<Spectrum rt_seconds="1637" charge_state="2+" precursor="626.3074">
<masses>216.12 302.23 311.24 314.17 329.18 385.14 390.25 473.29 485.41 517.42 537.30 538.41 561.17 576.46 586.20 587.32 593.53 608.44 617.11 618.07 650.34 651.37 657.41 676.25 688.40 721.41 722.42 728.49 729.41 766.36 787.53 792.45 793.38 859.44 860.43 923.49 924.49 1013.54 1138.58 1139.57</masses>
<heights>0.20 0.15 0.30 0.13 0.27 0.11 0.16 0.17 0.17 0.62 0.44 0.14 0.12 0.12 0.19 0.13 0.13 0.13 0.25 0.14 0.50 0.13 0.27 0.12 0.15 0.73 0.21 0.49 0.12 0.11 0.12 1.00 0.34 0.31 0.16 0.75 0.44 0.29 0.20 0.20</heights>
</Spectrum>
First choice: LSQMAAIM[+15.9949]NEK
Match probability: 99%
Modified residues: oxidation on M8 | Error: +0.3 ppm | Share of listed intensity explained: 58% | Measured neutral mass: 1250.600 Da | Stretches of unproven order: S2-Q3, N9-K11
Fragment assignments: y3 at 390.25, y4 at 537.30, y5 at 650.34, y6 at 721.41, y7 at 792.45, y8 at 923.49, y10 at 1138.58, b3 at 329.18, y9-H2O^2 at 517.42, b3-H2O at 311.24, y4 13C at 538.41, y5 13C at 651.37, y6 13C at 722.42, y7 13C at 793.38, y8 13C at 924.49

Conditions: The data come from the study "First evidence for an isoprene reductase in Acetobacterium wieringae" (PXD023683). Sample details: organism: enrichment culture (Acetobacterium wieringae and Comamonas sp.); material: cells; medium: H2/bicarbonate minimal medium; treatment: no isoprene; time: 10 days. Proteins were subjected to digestion with trypsin. Note that the data were acquired on Orbitrap Fusion Lumos with HCD fragmentation. The fragment scans are low resolution (about ±0.5 m/z).